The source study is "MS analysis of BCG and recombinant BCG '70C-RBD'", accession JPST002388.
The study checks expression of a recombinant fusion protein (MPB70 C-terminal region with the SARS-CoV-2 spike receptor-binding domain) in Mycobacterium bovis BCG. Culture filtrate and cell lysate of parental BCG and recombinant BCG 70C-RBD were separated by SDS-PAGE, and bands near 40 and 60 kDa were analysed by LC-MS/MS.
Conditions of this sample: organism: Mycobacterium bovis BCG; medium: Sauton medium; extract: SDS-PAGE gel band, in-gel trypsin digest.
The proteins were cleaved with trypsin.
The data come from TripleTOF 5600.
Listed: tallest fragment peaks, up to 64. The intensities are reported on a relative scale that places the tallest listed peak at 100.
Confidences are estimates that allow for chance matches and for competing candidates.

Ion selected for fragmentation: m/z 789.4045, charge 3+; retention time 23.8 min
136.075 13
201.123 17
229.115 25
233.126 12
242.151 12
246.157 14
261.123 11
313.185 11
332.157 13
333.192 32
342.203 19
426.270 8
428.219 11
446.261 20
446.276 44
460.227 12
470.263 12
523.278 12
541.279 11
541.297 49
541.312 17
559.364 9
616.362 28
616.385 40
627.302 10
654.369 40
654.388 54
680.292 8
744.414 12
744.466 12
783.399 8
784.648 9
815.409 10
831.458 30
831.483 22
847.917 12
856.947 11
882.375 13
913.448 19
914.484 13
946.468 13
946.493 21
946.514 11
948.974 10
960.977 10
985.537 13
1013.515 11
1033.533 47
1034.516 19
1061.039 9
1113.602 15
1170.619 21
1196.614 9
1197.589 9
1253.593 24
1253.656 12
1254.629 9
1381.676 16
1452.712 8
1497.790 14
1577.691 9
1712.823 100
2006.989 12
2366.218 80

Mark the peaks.
246.157: y(2) +AR
333.192: y(3) +S
446.276: y(4) +L
559.364: y(5) +I
616.385: y(6) +G
831.458: y(8) +SQ
946.493: y(9) +D
1033.533: y(10) +S
1196.614: y(11) +Y
1253.593: y(12) +G
627.302: y(12)(2+)
1381.676: y(13) +Q
1452.712: y(14) +A
1712.823: y(16) +PY
913.448: y(17)(2+) +L
948.974: y(18)(2+) +A
229.115: b(2) +DI
342.203: b(3) +I
470.263: b(4) +Q
541.297: b(5) +A
654.388: b(6) +L
914.484: b(8) +PY
985.537: b(9) +A
1113.602: b(10) +Q
1170.619: b(11) +G
847.917: y(16)-H2O(2+)
2006.989: y(19)-H2O
1061.039: y(20)-NH3(2+)
523.278: b(5)-H2O
201.123: a(2)
783.399: parent-H2O(3+)
2366.218: parent
242.151: internal IQ
261.123: internal PY
426.270: internal IIQA
136.075: immonium Y

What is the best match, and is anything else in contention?
DIIQALPYAQGYSDSQGILSAR, probability 0.99

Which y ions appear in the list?
y2, y3, y4, y5, y6, y8, y9, y10, y11, y12, y13, y14, y16, y17 and y18.

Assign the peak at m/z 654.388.
The m/z 654.388 peak is b(6), meaning the first 6 residues (DIIQAL), charge 1+.